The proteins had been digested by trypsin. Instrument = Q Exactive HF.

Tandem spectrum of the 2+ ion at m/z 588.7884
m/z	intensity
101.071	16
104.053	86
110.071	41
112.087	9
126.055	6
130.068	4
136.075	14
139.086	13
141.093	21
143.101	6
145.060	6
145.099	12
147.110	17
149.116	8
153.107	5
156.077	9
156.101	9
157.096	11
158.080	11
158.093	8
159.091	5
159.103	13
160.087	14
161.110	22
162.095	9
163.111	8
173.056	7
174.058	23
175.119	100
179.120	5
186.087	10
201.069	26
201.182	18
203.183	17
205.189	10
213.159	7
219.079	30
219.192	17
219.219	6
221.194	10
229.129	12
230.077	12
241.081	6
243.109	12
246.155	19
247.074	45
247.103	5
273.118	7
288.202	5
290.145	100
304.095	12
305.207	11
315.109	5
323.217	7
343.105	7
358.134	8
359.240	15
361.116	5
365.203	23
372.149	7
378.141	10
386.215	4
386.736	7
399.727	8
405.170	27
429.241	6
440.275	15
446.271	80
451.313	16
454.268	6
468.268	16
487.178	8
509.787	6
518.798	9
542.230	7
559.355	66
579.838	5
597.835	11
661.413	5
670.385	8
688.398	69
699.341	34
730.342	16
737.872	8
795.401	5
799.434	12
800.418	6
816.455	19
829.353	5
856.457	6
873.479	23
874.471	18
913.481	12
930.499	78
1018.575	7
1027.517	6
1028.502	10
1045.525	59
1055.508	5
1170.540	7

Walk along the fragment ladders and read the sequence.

Precursor m/z = 588.7884, charge = 2+, neutral mass = 1175.562 Da.

y series read C-terminus first; origin at water plus a proton (19.018):
y1 175.119: +156.101 = R
y2 246.155: +71.036 = A
y3 359.240: +113.085 = L/I
y4 446.271: +87.031 = S
y5 559.355: +113.084 = L/I
y6 688.398: +129.043 = E
y7 816.455: +128.057 = Q
y8 873.479: +57.024 = G
y9 930.499: +57.020 = G
y10 1045.525: +115.026 = D
Mass difference, last y ion to MH+: 131.04 = M

From a start of one proton (1.007), the b ions read from the N-terminal end:
b2 247.074: +246.067 = a gap (could be D + M, in either order)
b3 304.095: +57.021 = G
b4 361.116: +57.021 = G

The matching peptide is MDGGQEISLAR; 1175.560 Da is its calculated mass. The steps do not tell L from I, so the letters chosen there are not shown by the ladders.

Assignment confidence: 99%
Labelled peaks:
* 101.07 = imm. Q
* 104.05 = imm. M
* 112.09 = imm. R-NH3
* 145.06 = DG-CO internal
* 158.09 = y1-NH3
* 173.06 = DG internal
* 175.12 = y1
* 186.09 = GQ internal
* 219.08 = a2
* 229.13 = y2-NH3
* 230.08 = DGG internal
* 243.11 = GGQ internal
* 246.16 = y2
* 247.07 = b2
* 304.10 = b3
* 343.11 = b4-H2O
* 358.13 = DGGQ internal
* 359.24 = y3
* 361.12 = b4
* 372.15 = GGQE internal
* 399.73 = y7-H2O^2
* 429.24 = y4-NH3
* 446.27 = y4
* 559.36 = y5
* 670.39 = y6-H2O
* 688.40 = y6
* 799.43 = y7-NH3
* 816.46 = y7
* 856.46 = y8-NH3
* 873.48 = y8
* 913.48 = y9-NH3
* 930.50 = y9
* 1027.52 = y10-H2O
* 1028.50 = y10-NH3
* 1045.53 = y10